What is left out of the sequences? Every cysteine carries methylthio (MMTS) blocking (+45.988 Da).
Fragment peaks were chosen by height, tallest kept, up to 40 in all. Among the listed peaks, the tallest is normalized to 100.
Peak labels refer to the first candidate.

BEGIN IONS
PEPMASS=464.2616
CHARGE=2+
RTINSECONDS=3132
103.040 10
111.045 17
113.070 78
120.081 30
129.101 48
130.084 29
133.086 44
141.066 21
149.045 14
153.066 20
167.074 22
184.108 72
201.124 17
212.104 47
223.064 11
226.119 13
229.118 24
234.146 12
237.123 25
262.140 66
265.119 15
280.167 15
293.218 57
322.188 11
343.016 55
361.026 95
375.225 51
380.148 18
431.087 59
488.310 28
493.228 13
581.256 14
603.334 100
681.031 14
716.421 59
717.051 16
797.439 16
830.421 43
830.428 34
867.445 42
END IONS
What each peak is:
262.140 y2
375.225 y3
488.310 y4
603.334 y5
716.421 y6
141.066 b1
212.104 b2
129.101 y1-H2O
130.084 y1-NH3
113.070 a1
184.108 a2
201.124 int LD-CO
229.118 int LD
Rank 1: (+26)-NALDILDK
How sure: probable
Alternative assignments: -
Modified residues: an acetaldehyde adduct on the N-terminus
Precursor mass error: +1.5 ppm
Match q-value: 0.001
Precursor neutral mass: 926.509 Da
Order not fixed by the main ion series: D7-K8

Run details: Organism(s): Arabidopsis thaliana. Recorded for this sample: extract: anti-GFP immunoprecipitation. Protease for the digest: trypsin. Note that the instrument was Orbitrap Exploris 480.